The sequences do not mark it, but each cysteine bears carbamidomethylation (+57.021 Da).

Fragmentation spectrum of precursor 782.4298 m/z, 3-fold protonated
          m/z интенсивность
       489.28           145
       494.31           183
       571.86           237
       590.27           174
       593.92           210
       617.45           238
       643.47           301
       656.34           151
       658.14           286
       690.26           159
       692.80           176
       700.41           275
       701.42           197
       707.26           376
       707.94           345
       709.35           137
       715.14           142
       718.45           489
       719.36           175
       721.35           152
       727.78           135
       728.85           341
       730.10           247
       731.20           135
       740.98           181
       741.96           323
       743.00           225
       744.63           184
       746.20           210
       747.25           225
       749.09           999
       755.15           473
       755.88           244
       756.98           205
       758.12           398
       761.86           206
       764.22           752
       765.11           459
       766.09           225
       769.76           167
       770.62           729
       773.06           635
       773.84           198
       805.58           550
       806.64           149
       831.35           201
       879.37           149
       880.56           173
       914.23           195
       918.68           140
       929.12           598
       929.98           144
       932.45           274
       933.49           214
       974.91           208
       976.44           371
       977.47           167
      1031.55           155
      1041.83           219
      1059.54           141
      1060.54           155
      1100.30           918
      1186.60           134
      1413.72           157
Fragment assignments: y4 (489.28), y5 +T (590.27), y6 +Q (718.45), y7 +L (831.35), y8 +T (932.45), y9 +V (1031.55), b6 (700.41), b8 +FE (976.44), b10 +PI (1186.60), b10 2+ (593.92), b11 2+ +Q (658.14), b12 +V (1413.72), b12 2+ (707.26), b13 2+ +T (758.12), b16 2+ +LQT (929.12), b19 2+ +DQV (1100.30), b13-H2O 2+ (749.09), b14-H2O 2+ (805.58), y6 isotope (719.36), b8 isotope (977.47)
Best hit: LPFITQFEPIQVTLQTDQVK (99%)
PTMs: none
Calculated mass: 2344.2678 Da
Error: -0.1 ppm
Intensity explained: 40%
Order not fixed by the main ion series: L1-Q6, F7-E8, P9-I10, D17-V19

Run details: Proteins were subjected to digestion with trypsin. Fragmentation: CID. Fragment tolerance: 0.5 m/z.